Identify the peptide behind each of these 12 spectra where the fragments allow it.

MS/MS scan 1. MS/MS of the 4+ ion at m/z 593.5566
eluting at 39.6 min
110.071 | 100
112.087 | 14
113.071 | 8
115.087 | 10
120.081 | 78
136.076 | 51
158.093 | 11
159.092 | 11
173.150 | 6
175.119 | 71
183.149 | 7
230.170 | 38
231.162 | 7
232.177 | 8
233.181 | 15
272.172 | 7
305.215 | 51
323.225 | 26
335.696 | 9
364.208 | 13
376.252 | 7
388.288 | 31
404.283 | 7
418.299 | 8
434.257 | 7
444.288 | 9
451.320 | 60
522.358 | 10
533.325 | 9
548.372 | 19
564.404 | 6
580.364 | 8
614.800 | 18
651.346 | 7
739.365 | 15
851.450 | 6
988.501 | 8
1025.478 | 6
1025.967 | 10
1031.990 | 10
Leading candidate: [TMTpro]-RMTGSEFDFEEMK[TMTpro]R (confidence 90%)
Molecular formula: C90[13C]14H165N23[15N]4O31S2; Share of listed intensity explained: 32%; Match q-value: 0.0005; Species: Homo sapiens; Order not fixed by the main ion series: M2-D8, F9-E10, E11-K13
Peak labels:
- y1, 175.12
- y4^2+, 434.26
- b1^2+, 231.16
- b8^2+, 614.80
- y1-17, 158.09
- immonium R-17, 112.09
- immonium F, 120.08
- cleaved tag, 305.22

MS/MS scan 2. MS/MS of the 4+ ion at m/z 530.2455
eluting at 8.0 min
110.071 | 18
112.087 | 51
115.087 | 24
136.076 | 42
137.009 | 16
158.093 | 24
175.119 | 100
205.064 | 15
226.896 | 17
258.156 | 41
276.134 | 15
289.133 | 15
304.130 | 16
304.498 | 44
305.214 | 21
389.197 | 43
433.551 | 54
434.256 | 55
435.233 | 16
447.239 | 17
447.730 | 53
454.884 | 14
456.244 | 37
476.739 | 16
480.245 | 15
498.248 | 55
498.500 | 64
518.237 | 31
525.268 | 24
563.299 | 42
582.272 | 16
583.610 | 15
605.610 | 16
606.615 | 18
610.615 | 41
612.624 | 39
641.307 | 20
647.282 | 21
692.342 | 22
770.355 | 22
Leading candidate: [TMTpro]-EEEM[Oxidation]RRQQEEM[Oxidation]MR (confidence 60%) or [TMTpro]-EEEM[Oxidation]RRQQEEMM[Oxidation]R (confidence 15%) or [TMTpro]-EEEMRRQQEEM[Oxidation]M[Oxidation]R (confidence 10%)
Same sequence; the site is what is uncertain.
Species: Homo sapiens
Peak labels (top candidate):
- y1, 175.12
- b1, 434.26
- b2, 563.30
- b3, 692.34
- b5^2+, 498.25
- y1-17, 158.09
- y2-17, 289.13
- y3-64, 389.20
- y4-64, 518.24
- y5-64, 647.28
- immonium R-17, 112.09
- cleaved tag, 305.21

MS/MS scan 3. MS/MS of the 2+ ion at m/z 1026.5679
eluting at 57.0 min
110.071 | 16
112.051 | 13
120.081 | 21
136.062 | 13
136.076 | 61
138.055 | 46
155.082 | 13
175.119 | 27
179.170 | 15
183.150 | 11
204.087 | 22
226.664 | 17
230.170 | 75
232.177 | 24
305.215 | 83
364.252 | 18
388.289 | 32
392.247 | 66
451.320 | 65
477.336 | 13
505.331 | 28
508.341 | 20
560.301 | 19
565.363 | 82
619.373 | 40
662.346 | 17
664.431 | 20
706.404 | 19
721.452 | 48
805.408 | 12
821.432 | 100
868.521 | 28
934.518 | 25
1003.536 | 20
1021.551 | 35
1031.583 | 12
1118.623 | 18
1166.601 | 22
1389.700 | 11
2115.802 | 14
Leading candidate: [TMTpro]-SLNSDISYFGVGGK[TMTpro] (confidence 99%)
Molecular formula: C80[13C]14H148N18[15N]4O28; Share of listed intensity explained: 68%; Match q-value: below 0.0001; Species: Homo sapiens; Order not fixed by the main ion series: none
Peak labels:
- y1, 451.32
- y2, 508.34
- y3, 565.36
- y4, 664.43
- y5, 721.45
- y6, 868.52
- y7, 1031.58
- y8, 1118.62
- b1, 392.25
- b2, 505.33
- b3, 619.37
- b4, 706.40
- b5, 821.43
- b6, 934.52
- b7, 1021.55
- b7-18, 1003.54
- b8-18, 1166.60
- a1, 364.25
- a2, 477.34
- immonium F, 120.08
- immonium Y, 136.08
- cleaved tag, 305.22

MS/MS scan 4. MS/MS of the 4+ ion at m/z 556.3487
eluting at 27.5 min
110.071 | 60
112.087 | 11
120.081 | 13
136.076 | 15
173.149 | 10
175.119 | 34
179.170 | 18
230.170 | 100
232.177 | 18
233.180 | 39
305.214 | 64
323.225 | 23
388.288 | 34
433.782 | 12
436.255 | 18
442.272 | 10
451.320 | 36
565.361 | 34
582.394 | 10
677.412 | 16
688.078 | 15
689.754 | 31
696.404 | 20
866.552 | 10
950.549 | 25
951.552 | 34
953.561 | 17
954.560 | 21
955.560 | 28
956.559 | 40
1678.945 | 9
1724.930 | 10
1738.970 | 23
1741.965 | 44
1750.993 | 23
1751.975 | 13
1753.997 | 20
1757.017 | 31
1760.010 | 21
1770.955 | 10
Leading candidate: [TMTpro]-K[TMTpro]EVEK[TMTpro]MNK[TMTpro] (confidence 90%)
Molecular formula: C74[13C]28H176N16[15N]8O26S; Share of listed intensity explained: 17%; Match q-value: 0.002; Species: Homo sapiens; Order not fixed by the main ion series: K1-E2, V3-K5
Peak labels:
- y1, 451.32
- y2, 565.36
- y3, 696.40
- b2, 866.55
- b2^2+, 433.78
- cleaved tag, 305.21

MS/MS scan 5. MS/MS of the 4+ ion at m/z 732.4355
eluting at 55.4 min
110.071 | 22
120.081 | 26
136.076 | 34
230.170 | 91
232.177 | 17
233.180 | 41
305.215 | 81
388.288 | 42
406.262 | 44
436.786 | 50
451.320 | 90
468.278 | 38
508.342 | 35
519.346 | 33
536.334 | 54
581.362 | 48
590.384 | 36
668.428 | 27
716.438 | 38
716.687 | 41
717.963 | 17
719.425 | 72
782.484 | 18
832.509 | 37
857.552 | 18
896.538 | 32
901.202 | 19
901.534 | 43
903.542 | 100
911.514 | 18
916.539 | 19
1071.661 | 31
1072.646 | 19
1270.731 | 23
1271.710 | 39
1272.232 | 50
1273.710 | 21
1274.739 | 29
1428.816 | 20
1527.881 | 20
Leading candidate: [TMTpro]-TLAEIAK[TMTpro]VELDNM[Oxidation]PLRGK[TMTpro] (confidence 99%)
Molecular formula: C111[13C]21H227N27[15N]6O37S; Share of listed intensity explained: 52%; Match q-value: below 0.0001; Species: Homo sapiens; Order not fixed by the main ion series: L10-D11, N12-R16
Peak labels:
- y1, 451.32
- y2, 508.34
- b1, 406.26
- b2, 519.35
- b3, 590.38
- b4, 719.43
- b5, 832.51
- b6, 903.54
- b7^2+, 668.43
- b8^2+, 717.96
- b9^2+, 782.48
- b11^2+, 896.54
- y5-17, 857.55
- y7-64, 1071.66
- y10-64, 1428.82
- y11-64, 1527.88
- precursor-64^4+, 716.44
- cleaved tag, 305.22
- precursor-64^4+ 13C, 716.69

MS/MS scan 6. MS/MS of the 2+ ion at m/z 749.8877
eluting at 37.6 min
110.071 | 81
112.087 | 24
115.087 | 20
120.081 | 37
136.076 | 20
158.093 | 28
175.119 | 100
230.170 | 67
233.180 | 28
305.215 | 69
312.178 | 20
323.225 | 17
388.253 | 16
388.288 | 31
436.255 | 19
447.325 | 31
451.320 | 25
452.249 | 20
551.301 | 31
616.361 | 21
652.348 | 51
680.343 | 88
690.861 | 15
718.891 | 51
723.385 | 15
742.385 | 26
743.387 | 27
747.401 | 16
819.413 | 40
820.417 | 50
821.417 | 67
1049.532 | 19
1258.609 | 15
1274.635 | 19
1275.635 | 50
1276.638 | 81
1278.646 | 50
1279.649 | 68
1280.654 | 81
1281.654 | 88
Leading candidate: [TMTpro]-M[Oxidation]IDMLAANSGR (confidence 90%)
Molecular formula: C55[13C]7H108N16[15N]2O20S2; Share of listed intensity explained: 20%; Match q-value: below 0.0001; Species: Homo sapiens; Order not fixed by the main ion series: I2-D3, M4-G10
Peak labels:
- y1, 175.12
- y8, 819.41
- b1, 452.25
- y1-17, 158.09
- b3-64, 616.36
- b4-64, 747.40
- immonium R-17, 112.09
- cleaved tag, 305.22

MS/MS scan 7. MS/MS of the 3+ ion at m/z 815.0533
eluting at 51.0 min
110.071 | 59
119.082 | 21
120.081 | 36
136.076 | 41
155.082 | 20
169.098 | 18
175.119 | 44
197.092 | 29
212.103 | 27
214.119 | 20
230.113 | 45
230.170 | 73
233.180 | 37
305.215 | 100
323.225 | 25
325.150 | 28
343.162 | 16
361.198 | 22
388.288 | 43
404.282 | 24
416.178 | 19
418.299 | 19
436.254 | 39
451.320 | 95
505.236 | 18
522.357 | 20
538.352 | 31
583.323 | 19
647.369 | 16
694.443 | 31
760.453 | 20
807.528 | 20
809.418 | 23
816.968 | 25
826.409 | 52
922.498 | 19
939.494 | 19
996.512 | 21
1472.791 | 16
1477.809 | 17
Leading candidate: [Acetyl]-ATQADLM[Oxidation]ELDMAM[Oxidation]EPDRK[TMTpro] (confidence 25%) or [Acetyl]-ATQADLMELDM[Oxidation]AM[Oxidation]EPDRK[TMTpro] (confidence 25%) or [Acetyl]-ATQADLM[Oxidation]ELDM[Oxidation]AMEPDRK[TMTpro] (confidence 10%) or anything else (confidence 40%)
Same sequence; the site is what is uncertain.
Peak labels (top candidate):
- y1, 451.32
- b3, 343.16
- b2-18, 197.09
- b3-18, 325.15
- cleaved tag, 305.22

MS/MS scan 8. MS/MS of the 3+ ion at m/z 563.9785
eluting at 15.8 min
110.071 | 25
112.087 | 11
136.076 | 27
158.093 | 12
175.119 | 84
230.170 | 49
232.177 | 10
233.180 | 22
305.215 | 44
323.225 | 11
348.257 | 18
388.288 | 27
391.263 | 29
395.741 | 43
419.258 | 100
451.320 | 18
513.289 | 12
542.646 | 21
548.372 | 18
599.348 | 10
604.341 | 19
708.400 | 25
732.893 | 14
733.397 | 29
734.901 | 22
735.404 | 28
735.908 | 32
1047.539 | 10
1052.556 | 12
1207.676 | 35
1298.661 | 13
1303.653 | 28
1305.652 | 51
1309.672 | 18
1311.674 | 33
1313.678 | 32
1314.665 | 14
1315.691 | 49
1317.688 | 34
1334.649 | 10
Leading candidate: [TMTpro]-NPM[Oxidation]YQK[TMTpro]ER (confidence 90%)
Molecular formula: C61[13C]14H122N16[15N]4O21S; Share of listed intensity explained: 34%; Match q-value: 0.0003; Species: Homo sapiens; Order not fixed by the main ion series: P2-E7
Peak labels:
- y1, 175.12
- b1, 419.26
- y1-17, 158.09
- y7-64, 1207.68
- b3-64, 599.35
- a1, 391.26
- precursor-64^3+, 542.65
- immonium R-17, 112.09
- immonium Y, 136.08
- cleaved tag, 305.22

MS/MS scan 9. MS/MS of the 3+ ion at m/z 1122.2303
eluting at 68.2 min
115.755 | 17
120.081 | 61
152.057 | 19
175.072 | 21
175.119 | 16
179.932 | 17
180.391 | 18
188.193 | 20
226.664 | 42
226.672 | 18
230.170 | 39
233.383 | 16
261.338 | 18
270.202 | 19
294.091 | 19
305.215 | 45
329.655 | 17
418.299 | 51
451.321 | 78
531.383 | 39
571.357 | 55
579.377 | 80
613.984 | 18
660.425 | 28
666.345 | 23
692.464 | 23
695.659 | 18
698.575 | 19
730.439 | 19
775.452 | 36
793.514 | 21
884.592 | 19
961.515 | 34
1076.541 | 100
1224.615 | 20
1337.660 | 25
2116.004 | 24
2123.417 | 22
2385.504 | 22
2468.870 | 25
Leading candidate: [TMTpro]-LLEDGEDFNLGDALDSSNSM[Oxidation]QTIQK[TMTpro] (confidence 90%)
Molecular formula: C130[13C]14H232N32[15N]4O53S; Share of listed intensity explained: 53%; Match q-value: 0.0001; Species: Homo sapiens; Order not fixed by the main ion series: G5-E6, F8-N9, L10-Q21
Peak labels:
- y1, 451.32
- y2, 579.38
- y3, 692.46
- y4, 793.51
- b1, 418.30
- b2, 531.38
- b3, 660.43
- b4, 775.45
- b6, 961.52
- b7, 1076.54
- b9, 1337.66
- int SS, 175.07
- immonium F, 120.08
- cleaved tag, 305.22

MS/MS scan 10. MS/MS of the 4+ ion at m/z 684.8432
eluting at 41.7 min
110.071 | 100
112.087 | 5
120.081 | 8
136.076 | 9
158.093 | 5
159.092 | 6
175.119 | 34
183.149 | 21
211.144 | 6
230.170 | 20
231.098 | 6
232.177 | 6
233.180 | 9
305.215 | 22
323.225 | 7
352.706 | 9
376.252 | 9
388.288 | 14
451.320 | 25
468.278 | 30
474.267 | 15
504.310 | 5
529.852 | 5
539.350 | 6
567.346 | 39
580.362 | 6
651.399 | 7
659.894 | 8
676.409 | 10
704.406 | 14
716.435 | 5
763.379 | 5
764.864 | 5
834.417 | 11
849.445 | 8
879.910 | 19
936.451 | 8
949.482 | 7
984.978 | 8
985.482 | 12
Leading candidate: [TMTpro]-YVHPLTEEAIEEM[Oxidation]ERDGLER (confidence 90%)
Molecular formula: C111[13C]7H187N29[15N]2O41S; Share of listed intensity explained: 61%; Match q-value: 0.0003; Species: Homo sapiens; Order not fixed by the main ion series: P4-D16, G17-E19
Peak labels:
- y1, 175.12
- y4, 474.27
- b1, 468.28
- b2, 567.35
- b3, 704.41
- b3^2+, 352.71
- y1-17, 158.09
- b12-18^2+, 849.45
- a2, 539.35
- a3, 676.41
- int PL-28, 183.15
- int PL, 211.14
- int TE, 231.10
- immonium H, 110.07
- immonium R-17, 112.09
- immonium Y, 136.08
- cleaved tag, 305.22

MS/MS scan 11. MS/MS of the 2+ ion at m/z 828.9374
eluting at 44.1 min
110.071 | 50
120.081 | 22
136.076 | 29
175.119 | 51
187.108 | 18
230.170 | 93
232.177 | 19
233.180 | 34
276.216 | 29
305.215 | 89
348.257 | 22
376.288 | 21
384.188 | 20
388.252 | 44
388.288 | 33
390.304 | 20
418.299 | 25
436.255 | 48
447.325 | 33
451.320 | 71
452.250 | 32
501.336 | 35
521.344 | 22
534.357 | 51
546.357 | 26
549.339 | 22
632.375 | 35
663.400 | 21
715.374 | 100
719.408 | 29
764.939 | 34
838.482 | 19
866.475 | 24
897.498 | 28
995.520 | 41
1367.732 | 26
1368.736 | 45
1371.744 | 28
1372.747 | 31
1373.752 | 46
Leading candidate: [TMTpro]-MIM[Oxidation]SFEM[Oxidation]K[TMTpro] (confidence 90%)
Molecular formula: C60[13C]14H123N11[15N]4O20S3; Share of listed intensity explained: 34%; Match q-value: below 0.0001; Species: Homo sapiens; Order not fixed by the main ion series: M3-M7
Peak labels:
- y1, 451.32
- b1, 436.26
- b2, 549.34
- y2-64, 534.36
- y3-64, 663.40
- y5-64, 897.50
- b3-64, 632.38
- b4-64, 719.41
- b5-64, 866.48
- b6-64, 995.52
- a2, 521.34
- immonium F, 120.08
- cleaved tag, 305.22

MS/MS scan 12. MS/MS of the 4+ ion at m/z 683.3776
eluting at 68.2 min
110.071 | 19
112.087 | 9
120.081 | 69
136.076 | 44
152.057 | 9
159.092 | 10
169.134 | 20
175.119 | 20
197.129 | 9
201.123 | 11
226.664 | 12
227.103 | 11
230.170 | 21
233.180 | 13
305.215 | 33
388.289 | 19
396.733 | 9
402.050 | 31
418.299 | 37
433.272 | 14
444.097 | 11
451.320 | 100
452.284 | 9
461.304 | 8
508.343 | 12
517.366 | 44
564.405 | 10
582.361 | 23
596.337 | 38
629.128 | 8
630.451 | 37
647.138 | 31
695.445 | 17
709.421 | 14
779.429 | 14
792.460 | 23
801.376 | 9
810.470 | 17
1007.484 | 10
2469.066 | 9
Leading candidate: [TMTpro]-AGYITPVPGGVGPM[Oxidation]TVAM[Oxidation]LMK[TMTpro] (confidence 90%)
Molecular formula: C110[13C]14H206N24[15N]4O33S3; Share of listed intensity explained: 37%; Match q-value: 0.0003; Species: Homo sapiens; Order not fixed by the main ion series: A1-G2, P6-M18
Peak labels:
- y1, 451.32
- y2, 582.36
- y3, 695.45
- b2, 433.27
- b3, 596.34
- b4, 709.42
- b5, 810.47
- b5-18, 792.46
- immonium Y, 136.08
- cleaved tag, 305.22

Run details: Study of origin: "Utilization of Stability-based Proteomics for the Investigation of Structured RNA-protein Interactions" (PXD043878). Sample from Homo sapiens. Sample details: strain: LNCaP; material: nuclear lysate. The digestion used trypsin. Acquired on Orbitrap Exploris 480 with HCD.